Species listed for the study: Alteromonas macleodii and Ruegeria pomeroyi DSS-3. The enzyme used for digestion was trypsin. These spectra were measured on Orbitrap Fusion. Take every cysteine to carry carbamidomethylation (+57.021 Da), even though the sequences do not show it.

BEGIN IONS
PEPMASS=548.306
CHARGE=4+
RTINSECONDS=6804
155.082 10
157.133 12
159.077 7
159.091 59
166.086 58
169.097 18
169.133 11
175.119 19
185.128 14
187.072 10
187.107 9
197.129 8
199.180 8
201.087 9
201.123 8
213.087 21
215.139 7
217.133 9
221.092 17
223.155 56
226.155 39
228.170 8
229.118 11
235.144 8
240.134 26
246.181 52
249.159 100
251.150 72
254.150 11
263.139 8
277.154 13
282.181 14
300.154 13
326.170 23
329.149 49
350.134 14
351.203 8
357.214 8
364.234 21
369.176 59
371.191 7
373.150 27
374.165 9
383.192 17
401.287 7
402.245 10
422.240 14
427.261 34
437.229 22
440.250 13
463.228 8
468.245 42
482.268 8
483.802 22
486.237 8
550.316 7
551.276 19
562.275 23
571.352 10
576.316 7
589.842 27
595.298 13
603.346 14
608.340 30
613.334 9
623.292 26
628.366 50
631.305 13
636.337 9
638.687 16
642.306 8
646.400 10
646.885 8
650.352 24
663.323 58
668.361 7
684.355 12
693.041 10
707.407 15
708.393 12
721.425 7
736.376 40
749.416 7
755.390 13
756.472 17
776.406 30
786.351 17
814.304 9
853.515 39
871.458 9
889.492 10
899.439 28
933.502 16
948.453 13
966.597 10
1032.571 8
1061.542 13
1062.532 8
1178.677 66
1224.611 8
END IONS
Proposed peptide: LYGEWLHIPDLPKGPVEVK
Assignment confidence: 99%
Elemental formula: C105H160N24O27
Intensity explained: 37%
Cleavages seen: 8 of 18
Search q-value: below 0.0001
Taxon: Ruegeria pomeroyi
What each peak is: 159.09 imm(W), 228.17 y2-H2O, 246.18 y2, 249.16 a2, 254.15 internal-GPV, 277.15 b2, 326.17 internal-IPD, 350.13 internal-YGE, 357.21 y3-H2O, 364.23 internal-LHI, 373.15 internal-GEW, 383.19 internal-GPVE, 427.26 y8++, 437.23 internal-WLH, 463.23 internal-HIPD, 483.80 y9++, 486.24 internal-GEWL, 550.32 internal-WLHI, 589.84 y11++, 608.34 internal-PDLPKG, 628.37 y6, 638.69 y17+++, 693.04 y18+++, 853.52 y8, 899.44 b7, 966.60 y9, 1178.68 y11, 1224.61 b10